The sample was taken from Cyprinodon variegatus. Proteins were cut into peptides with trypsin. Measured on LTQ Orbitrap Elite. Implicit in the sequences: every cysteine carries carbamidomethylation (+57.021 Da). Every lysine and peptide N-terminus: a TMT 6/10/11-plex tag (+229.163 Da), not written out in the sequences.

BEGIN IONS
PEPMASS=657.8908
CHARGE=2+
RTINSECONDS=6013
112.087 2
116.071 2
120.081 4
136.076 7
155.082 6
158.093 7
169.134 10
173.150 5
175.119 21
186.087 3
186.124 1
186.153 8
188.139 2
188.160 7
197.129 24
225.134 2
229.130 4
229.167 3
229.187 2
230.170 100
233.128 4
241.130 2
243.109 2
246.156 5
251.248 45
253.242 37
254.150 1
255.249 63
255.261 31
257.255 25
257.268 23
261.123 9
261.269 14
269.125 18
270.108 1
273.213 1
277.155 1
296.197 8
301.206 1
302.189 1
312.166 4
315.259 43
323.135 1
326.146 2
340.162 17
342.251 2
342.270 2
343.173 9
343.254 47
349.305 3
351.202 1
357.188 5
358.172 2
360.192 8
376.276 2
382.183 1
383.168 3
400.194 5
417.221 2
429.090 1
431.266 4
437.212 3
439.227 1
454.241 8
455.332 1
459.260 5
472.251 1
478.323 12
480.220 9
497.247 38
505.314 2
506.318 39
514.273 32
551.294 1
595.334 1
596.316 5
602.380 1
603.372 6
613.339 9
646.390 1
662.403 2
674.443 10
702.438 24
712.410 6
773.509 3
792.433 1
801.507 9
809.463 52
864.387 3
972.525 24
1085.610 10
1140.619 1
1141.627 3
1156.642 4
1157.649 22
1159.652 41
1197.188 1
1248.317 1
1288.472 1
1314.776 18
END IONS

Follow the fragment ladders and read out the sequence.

The precursor appears at m/z 657.8908 with charge 2+; its neutral mass is 1313.767 Da.

y-ion ladder, read starting at the C-terminus, from H2O plus a proton (19.018):
y1 175.119: +156.101 = R
y2 246.156: +71.037 = A
y4 417.221: +171.065 = a gap that fits G + N (order open)
y5 514.273: +97.052 = P
y6 613.339: +99.066 = V
y7 712.410: +99.071 = V
y8 809.463: +97.053 = P
y9 972.525: +163.062 = Y
From the final y ion to the full peptide (MH+): 342.25 = L/I with the terminal +229.16

Take a proton (1.007) as the start and read the b series from the N-terminus:
b1 343.254: +342.247 = L/I with the terminal +229.16
b2 506.318: +163.064 = Y
b3 603.372: +97.054 = P
b4 702.438: +99.066 = V
b5 801.507: +99.069 = V

From these steps alone: LYPVVP[171.065]AR. L = Leu or Ile.

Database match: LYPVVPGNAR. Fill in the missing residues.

171.065 Da is GN, whose residues add up to 171.064.
Calculated mass 1313.766 Da; observed 1313.767 Da.

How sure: 0.99
Identified fragments: y(1) at 175.12, y(2) at 246.16, y(4) at 417.22, y(5) at 514.27, y(6) at 613.34, y(7) at 712.41, y(8) at 809.46, y(9) at 972.53, b(1) at 343.25, b(2) at 506.32, b(3) at 603.37, b(4) at 702.44, b(5) at 801.51, y(1)-NH3 at 158.09, y(2)-NH3 at 229.13, y(3)-NH3 at 343.17, y(4)-NH3 at 400.19, y(5)-NH3 at 497.25, y(6)-NH3 at 596.32, y(8)-NH3 at 792.43, a(1) at 315.26, a(2) at 478.32, a(4) at 674.44, a(5) at 773.51, parent at 1314.78, internal GNA at 243.11, internal VPG at 254.15, internal PGN at 269.13, internal PVV at 296.20, internal PGNA at 340.16, internal YPV at 360.19, internal YPVV at 459.26, imm(R-NH3) at 112.09, imm(Y) at 136.08, tag ion at 230.17